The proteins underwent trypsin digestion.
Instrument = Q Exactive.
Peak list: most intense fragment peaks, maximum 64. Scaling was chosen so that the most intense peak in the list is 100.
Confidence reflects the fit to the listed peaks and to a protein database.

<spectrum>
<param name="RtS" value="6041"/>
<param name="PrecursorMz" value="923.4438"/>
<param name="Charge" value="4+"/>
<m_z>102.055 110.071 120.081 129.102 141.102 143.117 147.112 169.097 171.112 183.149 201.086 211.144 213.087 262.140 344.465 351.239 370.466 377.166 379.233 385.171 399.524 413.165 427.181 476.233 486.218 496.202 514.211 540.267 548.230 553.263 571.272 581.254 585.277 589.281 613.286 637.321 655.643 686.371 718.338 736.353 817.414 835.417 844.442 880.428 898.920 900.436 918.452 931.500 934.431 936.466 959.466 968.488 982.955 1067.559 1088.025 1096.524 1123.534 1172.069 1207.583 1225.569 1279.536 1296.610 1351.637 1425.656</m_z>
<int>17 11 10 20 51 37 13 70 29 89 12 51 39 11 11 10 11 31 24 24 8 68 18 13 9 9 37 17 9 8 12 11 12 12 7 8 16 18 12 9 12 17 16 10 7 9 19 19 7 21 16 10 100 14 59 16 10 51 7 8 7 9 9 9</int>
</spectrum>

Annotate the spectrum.
147.112  y1+
262.140  y2+
377.166  y3+
476.233  y4+
686.371  y6+
844.442  y8+
959.466  y9+
1096.524  y10+
1225.569  y11+
613.286  y11++
1296.610  y12+
1425.656  y13+
898.920  y16++
934.431  y17++
982.955  y18++
655.643  y18+++
1088.025  y20++
1123.534  y21++
1172.069  y22++
171.112  b2+
589.281  b6+
736.353  b7+
835.417  b8+
936.466  b9+
129.102  y1-H2O+
571.272  b6-H2O+
718.338  b7-H2O+
817.414  b8-H2O+
918.452  b9-H2O+
143.117  a2+
141.102  int(PA-CO)
169.097  int(PA)
183.149  int(PL-CO)
201.086  int(AE)
211.144  int(PL)
213.087  int(PD)
379.233  int(PAPL)
385.171  int(TPDA)
413.165  int(PDAE)
427.181  int(PAEE)
540.267  int(PAEEI)
581.254  int(PDAEPA)
637.321  int(PLPAEE)
102.055  Imm-E
110.071  Imm-H
120.081  Imm-F

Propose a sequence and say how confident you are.
AVSTETFVTPDAEPAPLPAEEIEAEHDASPLVDDK
Posterior probability: 99%
Runners-up: nothing close

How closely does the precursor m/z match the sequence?
Error in ppm: -0.3 (calculated m/z 923.4441).